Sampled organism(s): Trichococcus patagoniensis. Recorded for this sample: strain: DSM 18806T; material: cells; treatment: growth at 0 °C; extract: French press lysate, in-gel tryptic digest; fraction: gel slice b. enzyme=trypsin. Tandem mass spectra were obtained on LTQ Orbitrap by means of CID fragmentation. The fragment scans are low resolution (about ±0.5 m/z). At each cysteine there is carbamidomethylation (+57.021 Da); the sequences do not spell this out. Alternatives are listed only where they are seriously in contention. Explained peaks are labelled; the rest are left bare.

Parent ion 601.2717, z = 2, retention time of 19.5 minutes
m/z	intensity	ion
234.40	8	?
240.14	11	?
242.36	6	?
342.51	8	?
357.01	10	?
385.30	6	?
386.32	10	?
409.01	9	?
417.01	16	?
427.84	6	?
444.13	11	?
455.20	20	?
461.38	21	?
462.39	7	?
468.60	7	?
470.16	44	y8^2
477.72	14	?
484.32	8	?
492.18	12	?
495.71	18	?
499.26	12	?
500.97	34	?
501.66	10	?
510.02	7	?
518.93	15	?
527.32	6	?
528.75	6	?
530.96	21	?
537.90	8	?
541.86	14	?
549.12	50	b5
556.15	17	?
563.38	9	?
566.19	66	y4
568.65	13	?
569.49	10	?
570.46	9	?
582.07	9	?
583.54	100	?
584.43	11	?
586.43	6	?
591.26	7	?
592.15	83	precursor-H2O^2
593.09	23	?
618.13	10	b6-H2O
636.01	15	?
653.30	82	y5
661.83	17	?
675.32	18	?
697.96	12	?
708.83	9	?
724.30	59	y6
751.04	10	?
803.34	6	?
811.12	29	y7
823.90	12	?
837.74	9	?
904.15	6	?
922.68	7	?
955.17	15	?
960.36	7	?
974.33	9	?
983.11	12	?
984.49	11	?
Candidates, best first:
* FDQSASPMYR, confident
Modifications: none | Formula: C52H76N14O17S | Precursor mass error: +4.6 ppm | Matched intensity: 36% | Bonds covered: 5 of 9 | Protein's organism: Trichococcus patagoniensis | Neutral mass: 1200.529 Da | Order taken from the database: F1-D2, P7-R10